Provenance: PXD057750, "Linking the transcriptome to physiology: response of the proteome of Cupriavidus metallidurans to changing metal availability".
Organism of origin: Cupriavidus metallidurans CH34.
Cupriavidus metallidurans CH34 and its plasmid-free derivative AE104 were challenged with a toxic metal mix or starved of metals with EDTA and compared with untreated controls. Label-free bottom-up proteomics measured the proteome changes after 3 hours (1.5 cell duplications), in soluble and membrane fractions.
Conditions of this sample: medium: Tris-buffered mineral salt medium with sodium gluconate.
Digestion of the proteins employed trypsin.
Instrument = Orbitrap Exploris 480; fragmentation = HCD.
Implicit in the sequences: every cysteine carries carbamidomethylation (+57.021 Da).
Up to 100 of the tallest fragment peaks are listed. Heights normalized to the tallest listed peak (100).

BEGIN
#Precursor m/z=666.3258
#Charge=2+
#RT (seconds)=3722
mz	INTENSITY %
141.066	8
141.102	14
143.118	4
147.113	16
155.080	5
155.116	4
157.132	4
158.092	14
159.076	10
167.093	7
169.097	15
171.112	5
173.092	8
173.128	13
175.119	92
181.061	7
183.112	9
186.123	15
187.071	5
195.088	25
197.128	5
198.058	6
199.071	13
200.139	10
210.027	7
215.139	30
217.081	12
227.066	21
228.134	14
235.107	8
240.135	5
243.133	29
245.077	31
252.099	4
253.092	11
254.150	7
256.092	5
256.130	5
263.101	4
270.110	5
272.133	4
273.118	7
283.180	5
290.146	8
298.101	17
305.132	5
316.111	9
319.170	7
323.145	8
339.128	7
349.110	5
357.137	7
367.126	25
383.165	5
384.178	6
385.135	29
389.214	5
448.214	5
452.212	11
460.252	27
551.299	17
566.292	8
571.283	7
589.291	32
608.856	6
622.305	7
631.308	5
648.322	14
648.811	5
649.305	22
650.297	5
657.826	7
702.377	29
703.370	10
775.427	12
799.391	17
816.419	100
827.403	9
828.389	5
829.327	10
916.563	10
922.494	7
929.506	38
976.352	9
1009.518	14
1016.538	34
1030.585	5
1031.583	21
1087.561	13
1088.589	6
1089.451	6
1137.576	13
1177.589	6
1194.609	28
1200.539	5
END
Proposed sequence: EDASINLEAVDR (prob. 0.99)
Share of listed intensity explained: 53%; Protein match: Urease accessory protein UreG (ureG, Q1LPS6); Position in protein: 81-92; Organism: Cupriavidus metallidurans; Precursor neutral mass: 1330.637 Da
Peaks accounted for:
141.07  internal AS-H2O
143.12  internal AV-CO
158.09  y_1-NH3
159.08  internal AS
171.11  internal AV
175.12  y_1
187.07  internal DA
200.14  internal IN-CO
215.14  internal LE-CO
217.08  a_2
227.07  b_2-H2O
228.13  internal IN
243.13  internal LE
245.08  b_2
272.13  y_2-H2O
273.12  y_2-NH3
290.15  y_2
298.10  b_3-H2O
316.11  b_3
385.14  b_4-H2O
389.21  y_3
460.25  y_4
571.28  y_5-H2O
589.29  y_5
702.38  y_6
799.39  y_7-NH3
816.42  y_7
929.51  y_8
1016.54  y_9
1087.56  y_10